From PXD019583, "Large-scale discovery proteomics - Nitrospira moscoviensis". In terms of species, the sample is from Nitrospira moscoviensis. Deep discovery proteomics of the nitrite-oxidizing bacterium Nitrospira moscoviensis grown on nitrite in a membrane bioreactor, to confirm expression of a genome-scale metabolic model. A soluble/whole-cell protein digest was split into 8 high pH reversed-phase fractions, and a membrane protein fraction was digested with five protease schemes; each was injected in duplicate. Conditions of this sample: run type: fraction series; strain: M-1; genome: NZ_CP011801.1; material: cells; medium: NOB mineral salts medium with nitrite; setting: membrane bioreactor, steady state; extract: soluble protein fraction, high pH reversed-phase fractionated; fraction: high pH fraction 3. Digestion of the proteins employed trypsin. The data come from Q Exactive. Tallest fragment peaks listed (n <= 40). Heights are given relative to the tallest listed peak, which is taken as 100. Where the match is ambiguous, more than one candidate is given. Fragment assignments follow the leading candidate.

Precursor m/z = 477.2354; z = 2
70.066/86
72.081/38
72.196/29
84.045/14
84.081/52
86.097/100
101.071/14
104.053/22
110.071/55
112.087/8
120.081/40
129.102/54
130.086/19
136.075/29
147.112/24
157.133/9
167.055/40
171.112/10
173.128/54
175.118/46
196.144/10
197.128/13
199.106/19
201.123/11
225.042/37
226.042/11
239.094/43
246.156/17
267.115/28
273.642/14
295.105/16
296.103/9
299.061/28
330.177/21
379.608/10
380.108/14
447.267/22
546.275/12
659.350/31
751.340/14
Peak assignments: 175.118 (y(1) +R), 546.275 (y(4) +HAY), 273.642 (y(4) 2+), 659.350 (y(5) +I), 330.177 (y(5) 2+), 295.105 (b(2) +MY), 267.115 (a(2)), 86.097 (imm(L/I)), 104.053 (imm(M)), 110.071 (imm(H)), 112.087 (imm(R-NH3)), 136.075 (imm(Y))
Call: MYIHAYR
Posterior probability: 85%
Alternatives: -
Elemental formula: C44H64N12O10S
Calculated mass: 952.4589 Da
Error: -2.8 ppm
Source protein: NADPH-dependent 7-cyano-7-deazaguanine reductase (queF, A0A0K2G922)
Protein positions: 85-91
Observed mass: 952.456 Da
Order not shown by the fragments: M1-Y2, H4-Y6